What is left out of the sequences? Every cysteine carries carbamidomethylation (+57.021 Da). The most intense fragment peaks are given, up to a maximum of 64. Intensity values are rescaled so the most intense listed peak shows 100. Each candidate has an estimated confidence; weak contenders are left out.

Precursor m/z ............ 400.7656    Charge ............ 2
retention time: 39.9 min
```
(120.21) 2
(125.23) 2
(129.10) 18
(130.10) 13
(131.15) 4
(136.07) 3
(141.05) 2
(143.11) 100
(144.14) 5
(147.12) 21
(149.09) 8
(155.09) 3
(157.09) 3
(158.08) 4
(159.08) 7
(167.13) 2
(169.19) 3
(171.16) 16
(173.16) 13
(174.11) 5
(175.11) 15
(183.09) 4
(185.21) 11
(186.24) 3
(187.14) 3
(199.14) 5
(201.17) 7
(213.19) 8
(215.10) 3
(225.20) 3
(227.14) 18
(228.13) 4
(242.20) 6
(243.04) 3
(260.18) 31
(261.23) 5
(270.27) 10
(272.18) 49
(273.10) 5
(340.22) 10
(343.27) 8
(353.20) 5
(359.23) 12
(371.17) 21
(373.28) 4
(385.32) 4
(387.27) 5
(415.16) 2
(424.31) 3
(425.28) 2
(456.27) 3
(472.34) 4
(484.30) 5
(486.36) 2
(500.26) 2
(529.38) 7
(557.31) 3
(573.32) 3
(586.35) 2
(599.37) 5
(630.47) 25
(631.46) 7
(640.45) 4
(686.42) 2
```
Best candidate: AVTGLVLK
P(correct): 99%
Mods: none
Calculated mass: 799.5167 Da
Explained intensity: 52%
Cleavages seen: 6 of 7
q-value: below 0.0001
Protein match: Nuclease (MSMEI_0363, I7G300)
Residues: 125-132
Species: Mycolicibacterium smegmatis
Residues the ladder does not order: A1-V2
Assignments:
| m/z | ion |
|---|---|
| 129.10 | y1-H2O |
| 143.11 | a2 |
| 147.12 | y1 |
| 171.16 | b2 |
| 242.20 | y2-H2O |
| 260.18 | y2 |
| 272.18 | b3 |
| 359.23 | y3 |
| 424.31 | b5-H2O |
| 472.34 | y4 |
| 529.38 | y5 |
| 630.47 | y6 |
| 631.46 | y6 iso1 |

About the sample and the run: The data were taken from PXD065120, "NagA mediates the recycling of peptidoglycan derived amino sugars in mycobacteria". The sample derives from Mycolicibacterium smegmatis. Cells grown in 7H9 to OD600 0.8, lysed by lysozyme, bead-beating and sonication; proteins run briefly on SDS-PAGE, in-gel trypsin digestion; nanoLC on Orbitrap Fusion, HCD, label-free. Digestion: trypsin. The peptides were measured on Orbitrap Fusion. Fragment tolerance: 0.5 m/z.